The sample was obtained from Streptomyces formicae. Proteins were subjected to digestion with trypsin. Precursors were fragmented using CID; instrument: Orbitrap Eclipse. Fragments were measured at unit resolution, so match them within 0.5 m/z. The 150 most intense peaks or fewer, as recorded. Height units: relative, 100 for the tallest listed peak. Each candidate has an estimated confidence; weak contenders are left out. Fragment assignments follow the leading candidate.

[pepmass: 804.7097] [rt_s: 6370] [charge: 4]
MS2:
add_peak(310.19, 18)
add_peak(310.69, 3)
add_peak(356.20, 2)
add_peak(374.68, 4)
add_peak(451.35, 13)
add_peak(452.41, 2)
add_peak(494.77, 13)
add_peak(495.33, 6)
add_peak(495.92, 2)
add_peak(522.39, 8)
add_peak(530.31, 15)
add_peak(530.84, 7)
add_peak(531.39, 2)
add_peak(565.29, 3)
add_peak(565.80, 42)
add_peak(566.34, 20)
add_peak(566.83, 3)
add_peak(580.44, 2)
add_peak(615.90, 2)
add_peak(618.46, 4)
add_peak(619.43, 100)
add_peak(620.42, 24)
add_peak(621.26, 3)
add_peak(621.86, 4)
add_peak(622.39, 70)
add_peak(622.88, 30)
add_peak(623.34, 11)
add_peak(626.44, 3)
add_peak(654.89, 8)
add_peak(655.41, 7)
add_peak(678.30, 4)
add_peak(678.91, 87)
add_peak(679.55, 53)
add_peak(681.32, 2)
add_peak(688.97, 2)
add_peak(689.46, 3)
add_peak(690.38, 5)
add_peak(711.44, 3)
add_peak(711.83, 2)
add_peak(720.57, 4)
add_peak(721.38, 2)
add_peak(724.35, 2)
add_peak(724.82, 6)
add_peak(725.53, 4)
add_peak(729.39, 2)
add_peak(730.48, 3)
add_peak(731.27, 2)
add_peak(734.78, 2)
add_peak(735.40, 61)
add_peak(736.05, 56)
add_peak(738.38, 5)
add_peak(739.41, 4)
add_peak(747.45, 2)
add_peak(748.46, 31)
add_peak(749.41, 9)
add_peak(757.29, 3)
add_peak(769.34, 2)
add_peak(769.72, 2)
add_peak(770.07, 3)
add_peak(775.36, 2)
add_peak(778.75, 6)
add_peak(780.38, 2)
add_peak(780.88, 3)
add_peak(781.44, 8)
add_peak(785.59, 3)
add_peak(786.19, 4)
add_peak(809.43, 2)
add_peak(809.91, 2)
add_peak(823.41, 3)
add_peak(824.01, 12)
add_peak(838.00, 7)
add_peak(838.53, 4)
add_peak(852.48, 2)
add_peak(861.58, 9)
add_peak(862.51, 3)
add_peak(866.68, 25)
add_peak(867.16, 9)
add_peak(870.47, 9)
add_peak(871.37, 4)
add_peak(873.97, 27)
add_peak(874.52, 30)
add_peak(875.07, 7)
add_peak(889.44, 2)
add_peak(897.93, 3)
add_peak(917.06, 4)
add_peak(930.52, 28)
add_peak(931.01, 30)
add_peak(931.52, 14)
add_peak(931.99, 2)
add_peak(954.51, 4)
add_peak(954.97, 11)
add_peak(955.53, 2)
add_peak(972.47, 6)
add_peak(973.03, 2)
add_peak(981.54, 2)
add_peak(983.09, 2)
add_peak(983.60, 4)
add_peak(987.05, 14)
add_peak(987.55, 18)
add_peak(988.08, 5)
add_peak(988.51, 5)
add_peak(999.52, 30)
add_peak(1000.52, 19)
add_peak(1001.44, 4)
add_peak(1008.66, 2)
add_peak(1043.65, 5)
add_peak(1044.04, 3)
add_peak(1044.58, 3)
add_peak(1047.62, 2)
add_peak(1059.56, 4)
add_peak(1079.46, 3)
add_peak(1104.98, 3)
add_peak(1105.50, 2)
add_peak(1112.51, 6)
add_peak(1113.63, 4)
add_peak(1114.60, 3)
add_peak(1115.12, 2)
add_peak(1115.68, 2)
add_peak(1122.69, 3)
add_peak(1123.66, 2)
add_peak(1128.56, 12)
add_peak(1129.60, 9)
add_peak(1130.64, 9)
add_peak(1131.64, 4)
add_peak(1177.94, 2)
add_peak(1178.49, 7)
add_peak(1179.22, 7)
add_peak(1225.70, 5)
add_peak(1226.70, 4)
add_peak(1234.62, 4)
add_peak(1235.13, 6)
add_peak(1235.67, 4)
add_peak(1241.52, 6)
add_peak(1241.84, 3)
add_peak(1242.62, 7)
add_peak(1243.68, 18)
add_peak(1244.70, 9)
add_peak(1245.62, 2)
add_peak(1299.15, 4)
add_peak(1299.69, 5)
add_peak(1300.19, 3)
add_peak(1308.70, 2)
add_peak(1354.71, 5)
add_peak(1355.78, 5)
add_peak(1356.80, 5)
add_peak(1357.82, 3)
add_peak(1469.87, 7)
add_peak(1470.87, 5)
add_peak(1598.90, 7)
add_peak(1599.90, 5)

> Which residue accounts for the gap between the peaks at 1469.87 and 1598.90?
The gap amounts to 129.03; the matching residue is glutamate (E) at residue mass 129.04.

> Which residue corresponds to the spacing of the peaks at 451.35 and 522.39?
The separation is 71.04, consistent with alanine (A) at residue mass 71.04.

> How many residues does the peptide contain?
26 residues.

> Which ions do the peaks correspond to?
451.35: y1 +K[+304.2071] | 522.39: y2 +A | 619.43: y3 +P | 310.19: y3^2+ | 748.46: y4 +E | 861.58: y5 +I | 1008.66: y6 +F | 1122.69: y8 +GG | 1308.70: y10 +GE | 654.89: y10^2+ | 873.97: y14^2+ | 931.01: y15^2+ +I | 987.55: y16^2+ +I | 775.36: b5 | 889.44: b6 +N | 494.77: b7^2+ +V | 1059.56: b8 +A | 530.31: b8^2+ | 1130.64: b9 +A | 565.80: b9^2+ | 1243.68: b10 +I | 622.39: b10^2+ | 678.91: b11^2+ +I | 1469.87: b12 +I | 735.40: b12^2+ | 1598.90: b13 +E | 954.97: b16^2+ +PVL | 730.48: y4-18 | 452.41: y1 13C | 620.42: y3 13C | 749.41: y4 13C | 862.51: y5 13C | 1123.66: y8 13C | 1131.64: b9 13C | 1244.70: b10 13C | 1470.87: b12 13C | 1599.90: b13 13C

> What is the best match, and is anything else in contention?
1) [+304.2071]-QVGADNVAAIIIEPVLGEGGFIEPAK[+304.2071]	0.99

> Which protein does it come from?
4-aminobutyrate aminotransferase (KY5_5831c, A0A291QGL1), residues 214 to 239.

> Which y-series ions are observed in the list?
y1, y2, y3, y4, y5, y6, y8, y10, y14, y15 and y16.